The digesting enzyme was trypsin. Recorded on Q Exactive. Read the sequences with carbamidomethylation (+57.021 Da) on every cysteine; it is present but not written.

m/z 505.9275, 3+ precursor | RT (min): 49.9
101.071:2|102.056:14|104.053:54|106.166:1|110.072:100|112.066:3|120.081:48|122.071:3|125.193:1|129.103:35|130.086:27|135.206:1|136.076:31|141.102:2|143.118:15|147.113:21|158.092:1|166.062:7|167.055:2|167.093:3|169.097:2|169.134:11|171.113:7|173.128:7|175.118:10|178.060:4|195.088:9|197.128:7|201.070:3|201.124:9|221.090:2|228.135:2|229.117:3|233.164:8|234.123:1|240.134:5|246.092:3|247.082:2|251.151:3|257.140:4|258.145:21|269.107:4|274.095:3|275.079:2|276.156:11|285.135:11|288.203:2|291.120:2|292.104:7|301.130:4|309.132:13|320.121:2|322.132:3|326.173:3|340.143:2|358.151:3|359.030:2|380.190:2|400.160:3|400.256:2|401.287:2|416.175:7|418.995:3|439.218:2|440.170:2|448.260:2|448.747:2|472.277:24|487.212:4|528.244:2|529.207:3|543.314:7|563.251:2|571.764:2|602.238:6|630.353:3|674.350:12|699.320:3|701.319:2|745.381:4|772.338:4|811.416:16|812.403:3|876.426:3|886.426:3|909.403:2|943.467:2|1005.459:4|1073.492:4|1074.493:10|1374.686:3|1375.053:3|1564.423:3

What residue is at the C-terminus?
R = arginine.

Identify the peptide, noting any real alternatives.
{"FIIHEMDNDLIR": "99%"}

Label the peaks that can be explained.
imm. E 102.056, imm. M 104.053, imm. H 110.072, imm. F 120.081, y1-NH3 158.092, y1 175.118, a2 233.164, y2 288.203, int. IHE 380.190, y3 401.287, y9-NH3²⁺ 563.251, y9²⁺ 571.764, y5 630.353, y6 745.381, y7 876.426, y8 1005.459
Likely interfering peptide: MNGHYGLGIDFHMAPVEK, 4+, precursor 504.74. Ions: y1 147.113, b2 246.092, y2 276.156, b4 440.170, y4 472.277, y5 543.314, y6 674.350, y7 811.416